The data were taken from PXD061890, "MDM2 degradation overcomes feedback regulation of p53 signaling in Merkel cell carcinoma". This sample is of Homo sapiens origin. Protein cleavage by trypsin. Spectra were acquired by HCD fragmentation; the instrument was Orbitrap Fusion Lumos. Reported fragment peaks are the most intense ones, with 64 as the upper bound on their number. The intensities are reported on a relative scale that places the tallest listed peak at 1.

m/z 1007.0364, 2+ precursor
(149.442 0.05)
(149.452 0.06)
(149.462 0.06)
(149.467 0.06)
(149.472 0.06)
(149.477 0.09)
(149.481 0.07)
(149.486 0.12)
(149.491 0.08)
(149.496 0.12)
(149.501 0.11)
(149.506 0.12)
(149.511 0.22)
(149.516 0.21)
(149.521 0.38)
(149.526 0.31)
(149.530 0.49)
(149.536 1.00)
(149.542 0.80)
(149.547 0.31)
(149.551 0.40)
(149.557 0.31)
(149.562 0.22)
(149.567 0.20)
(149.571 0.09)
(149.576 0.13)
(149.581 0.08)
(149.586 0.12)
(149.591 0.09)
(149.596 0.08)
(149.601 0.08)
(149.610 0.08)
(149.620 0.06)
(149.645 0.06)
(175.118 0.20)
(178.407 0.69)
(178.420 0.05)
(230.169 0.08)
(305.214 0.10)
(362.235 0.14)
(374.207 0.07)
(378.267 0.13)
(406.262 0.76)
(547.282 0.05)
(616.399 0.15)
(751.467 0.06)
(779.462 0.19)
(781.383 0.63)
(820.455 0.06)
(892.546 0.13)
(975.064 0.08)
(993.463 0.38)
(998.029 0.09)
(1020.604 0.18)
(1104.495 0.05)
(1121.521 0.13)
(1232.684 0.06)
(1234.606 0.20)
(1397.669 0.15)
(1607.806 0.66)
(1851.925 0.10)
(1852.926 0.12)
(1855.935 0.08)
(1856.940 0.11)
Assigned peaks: 175.118 y1 | 305.214 intact tag | 374.207 internal PLY | 378.267 a1 | 406.262 b1 | 547.282 y5 | 616.399 b3 | 751.467 a4 | 779.462 b4 | 781.383 y7 | 892.546 b5 | 993.463 y9 | 998.029 p-18^2+ | 1020.604 b6 | 1104.495 y10-17 | 1121.521 y10 | 1232.684 b8 | 1234.606 y11 | 1397.669 y12 | 1607.806 y14
Top candidate: (tmtpro)-TPLYLQPDAYGSLDR
Conf.: very strong
Mods: a TMTpro tag on the N-terminus | Calculated mass: 2012.0539 Da | Intensity explained: 35% | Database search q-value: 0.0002 | From protein: RelA-associated inhibitor (PPP1R13L, Q8WUF5) | Position in protein: 123-137 | Species: Homo sapiens | Residues the ladder does not order: P2-L3, P7-D8, A9-Y10, G11-D14